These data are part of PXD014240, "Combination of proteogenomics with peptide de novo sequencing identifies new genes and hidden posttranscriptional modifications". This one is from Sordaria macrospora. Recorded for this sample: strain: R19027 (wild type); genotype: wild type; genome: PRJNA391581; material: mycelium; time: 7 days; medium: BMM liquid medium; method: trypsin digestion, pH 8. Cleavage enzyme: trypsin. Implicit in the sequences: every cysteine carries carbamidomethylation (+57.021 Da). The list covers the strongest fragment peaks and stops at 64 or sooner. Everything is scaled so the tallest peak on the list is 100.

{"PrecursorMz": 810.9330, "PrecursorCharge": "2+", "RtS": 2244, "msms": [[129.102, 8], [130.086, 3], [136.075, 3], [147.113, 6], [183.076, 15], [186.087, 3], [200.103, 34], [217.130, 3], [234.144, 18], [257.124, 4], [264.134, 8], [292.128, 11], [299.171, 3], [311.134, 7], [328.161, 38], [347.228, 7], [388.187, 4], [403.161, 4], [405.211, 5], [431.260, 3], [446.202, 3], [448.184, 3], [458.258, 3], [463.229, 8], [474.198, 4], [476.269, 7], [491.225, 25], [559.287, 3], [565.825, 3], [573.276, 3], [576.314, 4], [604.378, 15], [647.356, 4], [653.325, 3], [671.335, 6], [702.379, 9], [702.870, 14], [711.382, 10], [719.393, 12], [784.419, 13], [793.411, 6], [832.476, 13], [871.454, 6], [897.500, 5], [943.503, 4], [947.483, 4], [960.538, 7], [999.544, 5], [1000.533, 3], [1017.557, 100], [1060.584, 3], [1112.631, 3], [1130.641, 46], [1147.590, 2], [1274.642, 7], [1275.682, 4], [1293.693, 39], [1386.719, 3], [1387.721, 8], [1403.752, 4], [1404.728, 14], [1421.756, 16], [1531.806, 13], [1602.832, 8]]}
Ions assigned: 147.113 y1; 234.144 y2; 347.228 y3; 476.269 y4; 719.393 y6; 832.476 y7; 960.538 y8; 1017.557 y9; 1130.641 y10; 565.825 y10^2; 1293.693 y11; 647.356 y11^2; 1421.756 y12; 711.382 y12^2; 200.103 b2; 328.161 b3; 491.225 b4; 1274.642 b11; 1387.721 b12; 129.102 y1-H2O; 130.086 y1-NH3; 458.258 y4-H2O; 943.503 y8-NH3; 999.544 y9-H2O; 1000.533 y9-NH3; 1112.631 y10-H2O; 1275.682 y11-H2O; 1403.752 y12-H2O; 1404.728 y12-NH3; 702.870 y12-NH3^2; 1531.806 y13-H2O; 183.076 b2-NH3; 311.134 b3-NH3; 474.198 b4-NH3; 463.229 a4; 186.087 internal-GQ; 257.124 internal-QQ; 264.134 internal-QY-CO; 292.128 internal-QY; 299.171 internal-IGQ; 405.211 internal-QYI; 136.075 immonium Y
Shortlist:
* AQQYIGQLDKELSK - high
PTMs: none; Calculated mass: 1619.8519 Da; Share of listed intensity explained: 83%; Bond coverage: 11 of 13; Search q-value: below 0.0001; Species: Sordaria macrospora; Observed mass: 1619.851 Da